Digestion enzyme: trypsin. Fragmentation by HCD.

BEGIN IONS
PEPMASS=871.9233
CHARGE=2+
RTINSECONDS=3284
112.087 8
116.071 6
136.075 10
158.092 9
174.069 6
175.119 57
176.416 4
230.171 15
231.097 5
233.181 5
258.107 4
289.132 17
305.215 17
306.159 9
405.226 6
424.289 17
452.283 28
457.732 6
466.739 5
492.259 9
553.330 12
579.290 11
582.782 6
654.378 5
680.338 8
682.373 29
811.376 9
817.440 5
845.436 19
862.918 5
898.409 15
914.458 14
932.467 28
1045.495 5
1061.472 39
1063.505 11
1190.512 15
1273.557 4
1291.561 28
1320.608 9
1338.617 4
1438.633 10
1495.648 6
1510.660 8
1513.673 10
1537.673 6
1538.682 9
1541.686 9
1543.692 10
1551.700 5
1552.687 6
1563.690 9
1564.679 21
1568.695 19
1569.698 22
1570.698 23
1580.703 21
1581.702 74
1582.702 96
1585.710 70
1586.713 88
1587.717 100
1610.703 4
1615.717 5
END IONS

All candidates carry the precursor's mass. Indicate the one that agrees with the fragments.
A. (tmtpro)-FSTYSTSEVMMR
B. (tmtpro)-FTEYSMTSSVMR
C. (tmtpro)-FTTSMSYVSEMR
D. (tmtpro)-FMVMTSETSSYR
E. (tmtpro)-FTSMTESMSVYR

B fits best. b and y ions matched to peaks: 4 for A, 18 for B, 7 for C, 4 for D and 5 for E.

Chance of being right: 99%
Marked peaks: 175.12 y1, 306.16 y2, 405.23 y3, 492.26 y4, 579.29 y5, 680.34 y6, 811.38 y7, 898.41 y8, 1061.47 y9, 1190.51 y10, 1291.56 y11, 452.28 b1, 553.33 b2, 682.37 b3, 845.44 b4, 932.47 b5, 1063.51 b6, 1338.62 b9, 158.09 y1-NH3, 289.13 y2-NH3, 1273.56 y11-H2O, 914.46 b5-H2O, 1045.50 b6-H2O, 1320.61 b9-H2O, 424.29 a1, 654.38 a3, 817.44 a4, 862.92 parent-H2O^2, 112.09 immonium R-NH3, 136.08 immonium Y, 305.22 cleaved tag